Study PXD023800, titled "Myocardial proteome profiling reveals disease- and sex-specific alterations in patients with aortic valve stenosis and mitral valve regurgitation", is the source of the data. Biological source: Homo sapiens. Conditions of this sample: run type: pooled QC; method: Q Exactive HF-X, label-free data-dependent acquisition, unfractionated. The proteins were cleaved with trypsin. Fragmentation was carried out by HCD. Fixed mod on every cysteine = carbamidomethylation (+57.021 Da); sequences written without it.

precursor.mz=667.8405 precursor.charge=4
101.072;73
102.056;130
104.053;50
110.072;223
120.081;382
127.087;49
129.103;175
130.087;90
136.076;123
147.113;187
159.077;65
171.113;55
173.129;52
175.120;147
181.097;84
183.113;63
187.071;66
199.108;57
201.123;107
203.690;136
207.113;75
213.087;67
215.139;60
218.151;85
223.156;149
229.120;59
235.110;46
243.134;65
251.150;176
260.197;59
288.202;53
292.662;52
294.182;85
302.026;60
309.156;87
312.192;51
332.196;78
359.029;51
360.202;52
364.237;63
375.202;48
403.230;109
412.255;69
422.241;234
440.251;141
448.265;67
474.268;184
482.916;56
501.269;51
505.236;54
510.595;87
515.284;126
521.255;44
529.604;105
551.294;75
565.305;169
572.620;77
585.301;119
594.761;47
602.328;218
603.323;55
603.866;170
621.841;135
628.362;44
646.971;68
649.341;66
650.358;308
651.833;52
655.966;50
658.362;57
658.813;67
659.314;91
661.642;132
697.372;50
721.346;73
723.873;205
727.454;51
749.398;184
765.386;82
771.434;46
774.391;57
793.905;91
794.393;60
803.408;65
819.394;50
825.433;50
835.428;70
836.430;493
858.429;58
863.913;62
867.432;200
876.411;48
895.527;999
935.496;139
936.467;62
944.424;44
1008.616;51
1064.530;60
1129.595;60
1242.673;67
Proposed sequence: HILILHNCQLGM[+15.9949]TGEVSFQAANAK 0.99
Monoisotopic mass: 2667.3261 Da; Error: +2.5 ppm; Matched intensity: 53%; Bonds covered: 19 of 23; Species: Homo sapiens; Measured neutral mass: 2667.333 Da; Residues the ladder does not order: H1-I2, I4-H6, N7-C8
Identified fragments: y1 +K at 147.113 | y2 +A at 218.151 | y3 +N at 332.196 | y4 +A at 403.230 | y5 +A at 474.268 | y6 +Q at 602.328 | y7 +F at 749.398 | y7²⁺ at 375.202 | y8 +S at 836.430 | y9 +V at 935.496 | y10 +E at 1064.530 | b2 +HI at 251.150 | b3 +L at 364.237 | b6 +ILH at 727.454 | b8²⁺ +NC at 501.269 | b9 +Q at 1129.595 | b9²⁺ at 565.305 | b10 +L at 1242.673 | b10²⁺ at 621.841 | b11²⁺ +G at 650.358 | b12²⁺ +M[+15.9949] at 723.873 | b12³⁺ at 482.916 | b13²⁺ +T at 774.391 | b15²⁺ +GE at 867.432 | y1-H2O at 129.103 | y1-NH3 at 130.087 | y2-NH3 at 201.123 | y5-NH3²⁺ at 229.120 | y6-NH3 at 585.301 | y8-NH3 at 819.394 | b7-H2O²⁺ at 412.255 | b13-H2O²⁺ at 765.386 | b14-H2O²⁺ at 793.905 | b14-NH3²⁺ at 794.393 | b15-H2O²⁺ at 858.429 | a2 at 223.156 | int. TG at 159.077 | int. LG at 171.113 | int. GE at 187.071 | int. SF-CO at 207.113 | int. SF at 235.110 | imm. Q at 101.072 | imm. E at 102.056 | imm. M at 104.053 | imm. H at 110.072 | imm. F at 120.081